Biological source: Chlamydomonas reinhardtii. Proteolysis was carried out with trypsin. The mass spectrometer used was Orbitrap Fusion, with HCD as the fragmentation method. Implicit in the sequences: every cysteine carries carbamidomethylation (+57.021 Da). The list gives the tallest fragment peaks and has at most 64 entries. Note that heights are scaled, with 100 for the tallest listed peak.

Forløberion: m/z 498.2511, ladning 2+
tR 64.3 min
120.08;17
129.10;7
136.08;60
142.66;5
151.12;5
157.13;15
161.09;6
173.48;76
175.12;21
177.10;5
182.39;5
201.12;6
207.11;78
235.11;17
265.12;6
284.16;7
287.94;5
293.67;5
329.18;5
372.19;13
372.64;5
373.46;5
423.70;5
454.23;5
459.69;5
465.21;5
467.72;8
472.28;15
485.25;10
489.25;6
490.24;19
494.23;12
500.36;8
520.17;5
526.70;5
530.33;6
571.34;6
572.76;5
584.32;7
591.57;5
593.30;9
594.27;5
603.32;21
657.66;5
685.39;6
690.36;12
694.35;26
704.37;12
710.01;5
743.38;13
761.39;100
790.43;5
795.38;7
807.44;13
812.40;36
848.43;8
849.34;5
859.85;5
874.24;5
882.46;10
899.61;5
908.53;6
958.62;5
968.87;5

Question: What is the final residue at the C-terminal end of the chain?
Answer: R, arginine.

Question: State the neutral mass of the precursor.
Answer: First m/z − 1.00728, then × 2: 994.488 Da.

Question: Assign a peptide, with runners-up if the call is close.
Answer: AYGTIWER
Probability: 99%

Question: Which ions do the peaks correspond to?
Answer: 761.39 -> y6, 207.11 -> a2, 136.08 -> immonium Y, 175.12 -> y1, 603.32 -> y4, 490.24 -> y3, 235.11 -> b2, 743.38 -> y6-H2O, 372.19 -> y6-H2O²⁺, 704.37 -> y5, 489.25 -> precursor-H2O²⁺